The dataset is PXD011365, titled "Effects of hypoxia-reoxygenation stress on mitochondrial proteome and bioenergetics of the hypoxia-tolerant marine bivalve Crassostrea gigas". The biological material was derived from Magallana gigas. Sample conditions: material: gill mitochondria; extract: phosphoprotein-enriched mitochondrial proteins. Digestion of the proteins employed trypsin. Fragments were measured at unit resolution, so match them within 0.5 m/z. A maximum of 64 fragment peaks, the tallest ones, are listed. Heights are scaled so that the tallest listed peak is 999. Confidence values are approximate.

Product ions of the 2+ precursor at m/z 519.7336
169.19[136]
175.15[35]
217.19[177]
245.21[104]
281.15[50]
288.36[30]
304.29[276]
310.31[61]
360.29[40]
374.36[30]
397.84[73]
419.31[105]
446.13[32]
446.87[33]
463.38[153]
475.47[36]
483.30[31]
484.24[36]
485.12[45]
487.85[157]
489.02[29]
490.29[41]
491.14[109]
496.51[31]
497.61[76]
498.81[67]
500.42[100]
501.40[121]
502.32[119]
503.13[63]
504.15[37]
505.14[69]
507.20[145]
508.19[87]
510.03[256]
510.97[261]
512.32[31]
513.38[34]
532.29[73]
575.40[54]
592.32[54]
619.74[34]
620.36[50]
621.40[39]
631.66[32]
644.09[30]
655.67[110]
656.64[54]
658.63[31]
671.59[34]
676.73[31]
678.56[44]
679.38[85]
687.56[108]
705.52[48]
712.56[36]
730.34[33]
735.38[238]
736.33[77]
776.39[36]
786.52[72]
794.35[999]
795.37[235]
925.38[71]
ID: LMDM(+15.99)LDER (very strong, 99%)
PTMs: oxidation on M4
Formula: C41H71N11O16S2
Calculated mass: 1037.4522 Da
Share of listed intensity explained: 52%
Bonds covered: 7 of 7
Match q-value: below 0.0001
Residues the ladder does not order: none
Ions assigned: 794.35 -> y6; 304.29 -> y2; 510.97 -> prec-H2O(2+); 735.38 -> b6; 795.37 -> y6 isotope; 217.19 -> a2; 463.38 -> y7(2+); 507.20 -> b4; 419.31 -> y3; 245.21 -> b2; 679.38 -> y5; 736.33 -> b6 isotope; 532.29 -> y4; 925.38 -> y7; 620.36 -> b5; 360.29 -> b3; 776.39 -> y6-H2O; 175.15 -> y1